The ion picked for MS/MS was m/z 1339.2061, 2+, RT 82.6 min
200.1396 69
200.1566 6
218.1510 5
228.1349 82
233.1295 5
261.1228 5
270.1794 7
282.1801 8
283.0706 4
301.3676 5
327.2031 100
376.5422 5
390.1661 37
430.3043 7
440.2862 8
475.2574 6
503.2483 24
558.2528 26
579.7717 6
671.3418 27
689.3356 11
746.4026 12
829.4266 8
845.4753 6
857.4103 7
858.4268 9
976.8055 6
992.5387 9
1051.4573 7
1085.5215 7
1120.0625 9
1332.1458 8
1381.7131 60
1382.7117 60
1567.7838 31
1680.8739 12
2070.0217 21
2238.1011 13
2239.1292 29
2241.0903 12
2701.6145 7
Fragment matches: 218.1510 is y2 | 430.3043 is y4 | 746.4026 is y7 | 845.4753 is y8 | 992.5387 is y9 | 1381.7131 is y12 | 1567.7838 is y13 | 1680.8739 is y14 | 2070.0217 is y17 | 2238.1011 is y19 | 228.1349 is b2 | 327.2031 is b3 | 440.2862 is b4 | 200.1396 is a2 | 233.1295 is internal PY-CO | 261.1228 is internal PY | 282.1801 is internal LPA | 390.1661 is internal PYE | 503.2483 is internal PYEI | 671.3418 is internal PAPYEI | 689.3356 is internal PYEIW | 1382.7117 is y12 isotope
Leading candidate: (+57.02)-GIVLPAPYEIWPEYFVNSDVLAK (confidence 0.70)

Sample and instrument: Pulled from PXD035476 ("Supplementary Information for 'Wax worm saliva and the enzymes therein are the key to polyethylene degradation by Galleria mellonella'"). The sample analysed here came from Galleria mellonella. Conditions of this sample: material: saliva; time: larva; medium: beeswax. The protease here was trypsin. Measurements were performed with Q Exactive HF as the instrument.